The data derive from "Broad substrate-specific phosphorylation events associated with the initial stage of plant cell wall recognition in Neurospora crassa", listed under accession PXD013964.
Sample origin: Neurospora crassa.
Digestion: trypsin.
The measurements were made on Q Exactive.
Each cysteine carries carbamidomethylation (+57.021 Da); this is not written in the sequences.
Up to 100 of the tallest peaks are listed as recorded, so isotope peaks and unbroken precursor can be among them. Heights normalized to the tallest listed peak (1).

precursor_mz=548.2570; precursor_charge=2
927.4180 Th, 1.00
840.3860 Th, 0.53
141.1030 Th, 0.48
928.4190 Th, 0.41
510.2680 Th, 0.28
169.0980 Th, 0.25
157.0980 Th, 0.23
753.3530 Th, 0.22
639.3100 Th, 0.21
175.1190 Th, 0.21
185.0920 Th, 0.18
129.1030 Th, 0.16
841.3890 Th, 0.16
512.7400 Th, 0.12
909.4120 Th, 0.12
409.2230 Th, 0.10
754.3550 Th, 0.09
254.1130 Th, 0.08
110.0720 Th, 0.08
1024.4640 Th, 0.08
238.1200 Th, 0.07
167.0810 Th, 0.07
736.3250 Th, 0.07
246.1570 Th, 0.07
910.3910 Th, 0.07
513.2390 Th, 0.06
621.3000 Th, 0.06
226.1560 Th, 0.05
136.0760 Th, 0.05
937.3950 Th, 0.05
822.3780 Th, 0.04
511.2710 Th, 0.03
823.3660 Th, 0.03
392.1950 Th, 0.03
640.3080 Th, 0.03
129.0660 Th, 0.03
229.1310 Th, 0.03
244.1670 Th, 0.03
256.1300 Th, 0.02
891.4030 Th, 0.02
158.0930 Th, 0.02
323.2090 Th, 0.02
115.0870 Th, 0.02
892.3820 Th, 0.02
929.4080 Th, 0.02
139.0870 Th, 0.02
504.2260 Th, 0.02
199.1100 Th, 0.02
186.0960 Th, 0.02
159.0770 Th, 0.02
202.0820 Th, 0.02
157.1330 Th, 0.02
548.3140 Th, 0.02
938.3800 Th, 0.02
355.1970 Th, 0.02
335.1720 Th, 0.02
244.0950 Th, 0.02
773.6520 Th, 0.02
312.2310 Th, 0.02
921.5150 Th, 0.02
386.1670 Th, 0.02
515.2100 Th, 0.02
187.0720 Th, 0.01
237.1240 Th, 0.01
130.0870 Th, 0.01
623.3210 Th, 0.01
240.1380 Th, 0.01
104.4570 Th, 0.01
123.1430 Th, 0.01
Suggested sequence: APSSNETYAR (almost certain, 99%)
Formula: C45H70N14O18
Monoisotopic mass: 1094.4993 Da
Matched intensity: 86%
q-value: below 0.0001
Species: Neurospora crassa
Matched peaks: 175.1190 = y1 | 246.1570 = y2 | 409.2230 = y3 | 510.2680 = y4 | 639.3100 = y5 | 753.3530 = y6 | 840.3860 = y7 | 927.4180 = y8 | 1024.4640 = y9 | 512.7400 = y9^2 | 169.0980 = b2 | 256.1300 = b3 | 158.0930 = y1-NH3 | 229.1310 = y2-NH3 | 392.1950 = y3-NH3 | 621.3000 = y5-H2O | 736.3250 = y6-NH3 | 822.3780 = y7-H2O | 823.3660 = y7-NH3 | 909.4120 = y8-H2O | 910.3910 = y8-NH3 | 504.2260 = y9-NH3^2 | 238.1200 = b3-H2O | 141.1030 = a2 | 157.0980 = internal-PS-CO | 167.0810 = internal-PS-H2O | 185.0920 = internal-PS | 202.0820 = internal-SN | 244.0950 = internal-NE | 386.1670 = internal-PSSN | 515.2100 = internal-PSSNE | 136.0760 = Y immonium | 186.0960 = internal-PS M+1 | 511.2710 = y4 M+1 | 513.2390 = y9^2 M+1 | 640.3080 = y5 M+1 | 754.3550 = y6 M+1 | 841.3890 = y7 M+1 | 928.4190 = y8 M+1